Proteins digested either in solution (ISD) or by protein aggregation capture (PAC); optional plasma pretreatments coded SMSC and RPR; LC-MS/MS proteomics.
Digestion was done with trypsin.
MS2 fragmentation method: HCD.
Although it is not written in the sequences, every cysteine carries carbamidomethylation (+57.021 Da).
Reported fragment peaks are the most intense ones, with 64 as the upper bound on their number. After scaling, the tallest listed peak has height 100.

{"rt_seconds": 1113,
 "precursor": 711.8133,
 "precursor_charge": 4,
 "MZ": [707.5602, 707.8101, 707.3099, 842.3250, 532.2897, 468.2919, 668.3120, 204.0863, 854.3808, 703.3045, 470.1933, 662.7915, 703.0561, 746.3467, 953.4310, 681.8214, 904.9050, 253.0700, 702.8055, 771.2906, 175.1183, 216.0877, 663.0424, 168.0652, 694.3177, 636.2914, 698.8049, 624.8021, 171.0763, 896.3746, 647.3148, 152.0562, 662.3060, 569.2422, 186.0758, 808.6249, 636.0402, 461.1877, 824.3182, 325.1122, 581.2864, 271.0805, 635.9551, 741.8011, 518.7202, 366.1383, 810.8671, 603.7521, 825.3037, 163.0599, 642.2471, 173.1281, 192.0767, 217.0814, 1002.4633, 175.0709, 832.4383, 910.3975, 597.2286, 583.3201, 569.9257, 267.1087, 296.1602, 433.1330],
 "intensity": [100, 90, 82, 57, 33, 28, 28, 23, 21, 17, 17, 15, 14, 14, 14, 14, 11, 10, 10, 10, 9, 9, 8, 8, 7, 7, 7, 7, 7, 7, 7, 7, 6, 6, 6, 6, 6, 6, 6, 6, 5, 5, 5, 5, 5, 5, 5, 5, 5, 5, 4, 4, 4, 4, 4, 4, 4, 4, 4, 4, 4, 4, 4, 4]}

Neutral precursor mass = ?
It is 2843.224 Da, since (m/z − 1.00728) × 4 gives that value.

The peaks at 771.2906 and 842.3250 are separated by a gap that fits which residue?
For a gap of 71.0344, the match is alanine (A), with residue mass 71.0371.

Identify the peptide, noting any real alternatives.
1) SSTDNHEAPPTSEENSSNQGKDPM[Oxidation]IR 99%

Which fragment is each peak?
175.07: b2; 175.12: y1; 217.08: internal-TD; 267.11: internal-HE; 296.16: internal-PPT; 461.19: b9-H2O 2+; 468.29: y4-CH4SO; 470.19: b9 2+; 518.72: b10 2+; 532.29: y4; 569.24: b11 2+; 569.93: y15 3+; 581.29: y10 2+; 583.32: y5-CH4SO; 603.75: b12-H2O 2+; 624.80: y11 2+; 635.96: y17 3+; 636.29: y17 3+ isotope; 642.25: b6; 647.31: y5; 668.31: y18 3+; 681.82: y12 2+; 707.31: precursor-H2O 4+; 707.56: precursor-NH3 4+; 707.81: precursor-NH3 4+ isotope; 741.80: b14 2+; 746.35: y13 2+; 771.29: b7; 810.87: y14 2+; 824.32: b8-H2O; 825.30: b8-NH3; 832.44: y7; 842.33: b8; 854.38: y15 2+; 904.91: y16 2+; 953.43: y17 2+